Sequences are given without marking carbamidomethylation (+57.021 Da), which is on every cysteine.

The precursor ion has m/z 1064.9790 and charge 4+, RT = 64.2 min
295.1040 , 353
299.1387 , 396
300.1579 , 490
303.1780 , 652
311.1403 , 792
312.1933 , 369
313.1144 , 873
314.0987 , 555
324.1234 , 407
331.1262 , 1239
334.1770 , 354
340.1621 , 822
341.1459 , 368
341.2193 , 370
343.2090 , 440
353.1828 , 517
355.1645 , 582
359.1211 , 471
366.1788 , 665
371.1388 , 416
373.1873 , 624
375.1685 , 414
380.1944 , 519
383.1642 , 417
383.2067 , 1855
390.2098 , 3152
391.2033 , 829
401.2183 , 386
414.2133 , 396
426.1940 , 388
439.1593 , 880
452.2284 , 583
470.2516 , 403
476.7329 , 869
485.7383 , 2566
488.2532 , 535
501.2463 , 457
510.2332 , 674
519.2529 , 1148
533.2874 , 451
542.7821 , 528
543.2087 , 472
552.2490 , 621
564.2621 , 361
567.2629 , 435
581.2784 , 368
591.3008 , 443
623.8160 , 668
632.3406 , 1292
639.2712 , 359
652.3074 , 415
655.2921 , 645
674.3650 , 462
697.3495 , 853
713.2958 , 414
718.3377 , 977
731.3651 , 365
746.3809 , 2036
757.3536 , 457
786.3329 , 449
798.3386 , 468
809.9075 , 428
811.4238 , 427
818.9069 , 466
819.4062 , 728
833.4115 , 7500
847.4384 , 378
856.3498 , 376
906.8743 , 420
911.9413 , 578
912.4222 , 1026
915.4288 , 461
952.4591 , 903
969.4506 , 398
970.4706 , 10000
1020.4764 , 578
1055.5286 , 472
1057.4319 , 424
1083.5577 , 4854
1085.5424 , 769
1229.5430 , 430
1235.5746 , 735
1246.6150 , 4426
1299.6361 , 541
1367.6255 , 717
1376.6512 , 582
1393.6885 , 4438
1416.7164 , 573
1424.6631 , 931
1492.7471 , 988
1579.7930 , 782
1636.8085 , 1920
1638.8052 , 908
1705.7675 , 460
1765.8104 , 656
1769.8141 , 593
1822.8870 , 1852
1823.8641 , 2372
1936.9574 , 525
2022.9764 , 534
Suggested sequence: LTWSNEDGTGTM(ox)DIHEGDVCSLGEGSVFYIHSNLESQR (90%)
Formula: C179H270N50O67S2 | Calculated mass: 4255.8699 Da | Precursor error: +4.0 ppm | Matched intensity: 67% | Bonds covered: 17 of 37
Explained peaks:
| m/z | ion |
|---|---|
| 303.18 | y2 |
| 390.21 | y3 |
| 519.25 | y4 |
| 632.34 | y5 |
| 746.38 | y6 |
| 833.41 | y7 |
| 970.47 | y8 |
| 485.74 | y8(2+) |
| 1083.56 | y9 |
| 1246.62 | y10 |
| 623.82 | y10(2+) |
| 1393.69 | y11 |
| 697.35 | y11(2+) |
| 1492.75 | y12 |
| 1579.79 | y13 |
| 1636.81 | y14 |
| 818.91 | y14(2+) |
| 1822.89 | y16 |
| 911.94 | y16(2+) |
| 2022.98 | y18 |
| 401.22 | b3 |
| 488.25 | b4 |
| 373.19 | y3-17 |
| 501.25 | y4-18 |
| 952.46 | y8-18 |
| 476.73 | y8-18(2+) |
| 1376.65 | y11-17 |
| 809.91 | y14-18(2+) |
| 383.21 | b3-18 |
| 300.16 | int(LGE) |
| 311.14 | int(FY) |
| 313.11 | int(SNE-18) |
| 331.13 | int(SNE) |
| 334.18 | int(SVF) |
| 359.12 | int(NED) |
| 366.18 | int(DIH) |
| 375.17 | int(TWS) |
| 380.19 | int(IHE) |
| 414.21 | int(YIH) |
| 439.16 | int(HEGD) |
| 452.23 | int(IHSN) |
| 819.41 | y14(2+) isotope |

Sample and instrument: Digested with trypsin. Fragmentation method: HCD.